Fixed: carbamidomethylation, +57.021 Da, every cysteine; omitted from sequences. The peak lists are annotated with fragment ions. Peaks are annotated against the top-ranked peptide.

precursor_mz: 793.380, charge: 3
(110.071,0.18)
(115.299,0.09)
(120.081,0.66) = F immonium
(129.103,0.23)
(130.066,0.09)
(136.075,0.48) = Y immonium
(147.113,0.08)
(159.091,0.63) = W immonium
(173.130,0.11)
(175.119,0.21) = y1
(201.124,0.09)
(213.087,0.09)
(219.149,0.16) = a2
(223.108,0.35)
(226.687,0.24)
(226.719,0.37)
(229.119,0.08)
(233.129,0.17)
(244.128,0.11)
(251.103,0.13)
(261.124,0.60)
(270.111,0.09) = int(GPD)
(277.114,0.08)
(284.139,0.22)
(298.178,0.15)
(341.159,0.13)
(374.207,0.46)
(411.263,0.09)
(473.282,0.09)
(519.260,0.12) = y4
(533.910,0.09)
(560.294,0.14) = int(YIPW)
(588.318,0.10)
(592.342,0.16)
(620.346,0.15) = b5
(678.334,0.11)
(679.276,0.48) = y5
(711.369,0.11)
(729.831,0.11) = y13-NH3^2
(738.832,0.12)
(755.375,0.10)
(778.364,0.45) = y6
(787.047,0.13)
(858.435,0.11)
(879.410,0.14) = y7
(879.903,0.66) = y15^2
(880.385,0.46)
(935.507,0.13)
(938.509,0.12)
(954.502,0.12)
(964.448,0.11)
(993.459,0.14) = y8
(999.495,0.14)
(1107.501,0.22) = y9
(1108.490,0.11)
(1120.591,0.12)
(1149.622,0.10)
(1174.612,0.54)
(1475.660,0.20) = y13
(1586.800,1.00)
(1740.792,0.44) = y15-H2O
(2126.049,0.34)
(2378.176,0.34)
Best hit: VFPYIPWGPDVNNTVCTNER
Confidence: fairly confident, 90%
Theoretical neutral mass: 2377.1161 Da
Matched intensity: 38%
Bond coverage: 9 of 19
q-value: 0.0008
Source protein: Mitochondrial Rho GTPase 1 (RHOT1, Q8IXI2)
Position in protein: 335-354
Species: Homo sapiens
Residues the ladder does not order: V1-I5, P6-W7, G8-V11, T17-E19

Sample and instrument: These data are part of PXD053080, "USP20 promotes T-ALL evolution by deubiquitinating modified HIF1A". The origin of the sample is Homo sapiens. Experimental condition: material: cell lysate immunoprecipitate; genotype: USP20-Flag overexpression; treatment: anti-Flag (USP20-Flag) pull-down. Protease: trypsin. The mass spectrometer used for acquisition was Orbitrap Exploris 480. The peak lists were processed by MaxQuant, which moves fragments of known charge to their 1+ m/z.